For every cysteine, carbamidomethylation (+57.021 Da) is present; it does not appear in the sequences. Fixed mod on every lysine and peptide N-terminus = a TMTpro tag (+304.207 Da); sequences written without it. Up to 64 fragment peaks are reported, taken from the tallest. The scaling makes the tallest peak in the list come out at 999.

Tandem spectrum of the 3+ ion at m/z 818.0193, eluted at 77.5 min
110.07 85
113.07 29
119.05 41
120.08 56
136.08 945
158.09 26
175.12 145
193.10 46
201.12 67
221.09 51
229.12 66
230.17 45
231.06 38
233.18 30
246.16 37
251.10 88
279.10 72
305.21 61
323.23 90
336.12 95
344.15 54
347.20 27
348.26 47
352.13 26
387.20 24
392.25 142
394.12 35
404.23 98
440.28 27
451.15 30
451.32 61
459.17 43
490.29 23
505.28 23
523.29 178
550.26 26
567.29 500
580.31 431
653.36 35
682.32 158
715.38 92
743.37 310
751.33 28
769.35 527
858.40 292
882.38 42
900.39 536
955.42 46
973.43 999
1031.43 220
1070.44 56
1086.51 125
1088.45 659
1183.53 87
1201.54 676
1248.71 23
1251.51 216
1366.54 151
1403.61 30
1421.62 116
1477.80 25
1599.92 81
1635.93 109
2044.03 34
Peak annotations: 175.12 y_1 +R, 246.16 y_2 +A, 347.20 y_3 +T, 404.23 y_4 +G, 567.29 y_5 +Y, 682.32 y_6 +D, 769.35 y_7 +S, 900.39 y_8 +M, 1031.43 y_9 +M, 1088.45 y_10 +G, 1251.51 y_11 +Y, 1366.54 y_12 +D, 392.25 b_1 +S, 523.29 b_2 +M, 580.31 b_3 +G, 743.37 b_4 +Y, 858.40 b_5 +D, 973.43 b_6 +D, 1086.51 b_7 +L, 1201.54 b_8 +D, 1421.62 b_10 +YG, 158.09 y_1-NH3, 387.20 y_4-NH3, 550.26 y_5-NH3, 751.33 y_7-H2O, 882.38 y_8-H2O, 1070.44 y_10-H2O, 505.28 b_2-H2O, 955.42 b_6-H2O, 1183.53 b_8-H2O, 1403.61 b_10-H2O, 715.38 a_4, 193.10 int GY-CO, 201.12 int DL-CO, 221.09 int GY, 229.12 int DL, 231.06 int DD, 251.10 int YD-CO, 279.10 int YD, 336.12 int GYD, 344.15 int DDL, 352.13 int MGY, 394.12 int YDD, 451.15 int GYDD, 459.17 int DDLD, 136.08 immonium Y, 305.21 intact tag
Likeliest peptide: SMGYDDLDYGMMSDYGTAR
ID confidence: confident
PTMs: only the fixed ones; Calculated monoisotopic mass: 2451.0353 Da; Mass error: +0.3 ppm; Share of listed intensity explained: 91%; Bonds covered: 18 of 18; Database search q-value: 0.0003; From protein: Catenin delta 1 (Ctnnd1, A0ABK0LIE1); Organism: Rattus norvegicus; Neutral mass: 2451.036 Da

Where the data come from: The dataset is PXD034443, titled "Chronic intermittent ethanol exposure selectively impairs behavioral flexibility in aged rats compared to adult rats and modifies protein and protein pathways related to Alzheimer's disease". Source organism: Rattus norvegicus. Recorded for this sample: material: hippocampus; time: aged (70 weeks old at start); tmt mix: ethanol gavage and water gavage rats; fraction: 15. Peptides were generated by digestion with trypsin. Mass spectrometer: Q Exactive HF.